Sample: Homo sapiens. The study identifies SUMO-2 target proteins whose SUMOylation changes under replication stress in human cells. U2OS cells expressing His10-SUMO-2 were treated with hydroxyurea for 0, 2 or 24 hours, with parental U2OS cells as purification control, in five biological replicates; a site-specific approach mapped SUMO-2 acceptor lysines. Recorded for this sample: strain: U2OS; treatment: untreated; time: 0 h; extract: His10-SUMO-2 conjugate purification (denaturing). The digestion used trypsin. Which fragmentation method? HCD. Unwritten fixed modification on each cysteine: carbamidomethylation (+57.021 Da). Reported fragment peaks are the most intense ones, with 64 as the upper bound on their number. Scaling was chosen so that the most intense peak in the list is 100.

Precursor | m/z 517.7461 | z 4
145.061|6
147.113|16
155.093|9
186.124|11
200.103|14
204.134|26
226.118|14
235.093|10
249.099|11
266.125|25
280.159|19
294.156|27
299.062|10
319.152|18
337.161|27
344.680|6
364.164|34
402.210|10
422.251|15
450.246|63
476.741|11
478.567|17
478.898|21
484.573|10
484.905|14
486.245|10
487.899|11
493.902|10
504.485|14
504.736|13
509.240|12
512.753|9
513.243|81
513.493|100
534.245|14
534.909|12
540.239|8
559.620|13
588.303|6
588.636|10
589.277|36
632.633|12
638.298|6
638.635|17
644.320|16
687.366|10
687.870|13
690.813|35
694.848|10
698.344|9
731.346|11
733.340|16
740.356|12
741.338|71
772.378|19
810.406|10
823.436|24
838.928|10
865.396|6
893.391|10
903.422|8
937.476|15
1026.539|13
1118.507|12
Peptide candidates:
#1 HQAIHTGSRPFSCPQCGK (prob. 99%)
Mods: only the fixed ones | Monoisotopic mass: 2066.9527 Da | Error: +1.3 ppm | Bond coverage: 9 of 17 | Taxon: Homo sapiens | Neutral mass: 2066.955 Da
Annotated peaks: 513.493 is precursor-NH3^4+ | 513.243 is precursor-H2O^4+ | 741.338 is y13^2+ | 450.246 is b4 | 589.277 is y5 | 690.813 is y12^2+ | 364.164 is y3 | 294.156 is b5^2+ | 337.161 is b3 | 204.134 is y2 | 266.125 is b2 | 319.152 is b3-H2O | 147.113 is y1 | 422.251 is a4 | 200.103 is int. QA | 226.118 is int. PQ | 740.356 is b13^2+ | 731.346 is b13-H2O^2+ | 249.099 is b2-NH3 | 186.124 is y2-H2O | 486.245 is b9-NH3^2+ | 402.210 is int. TGSR | 493.902 is b13^3+ | 540.239 is y14^3+ | 344.680 is b6^2+ | 145.061 is int. GS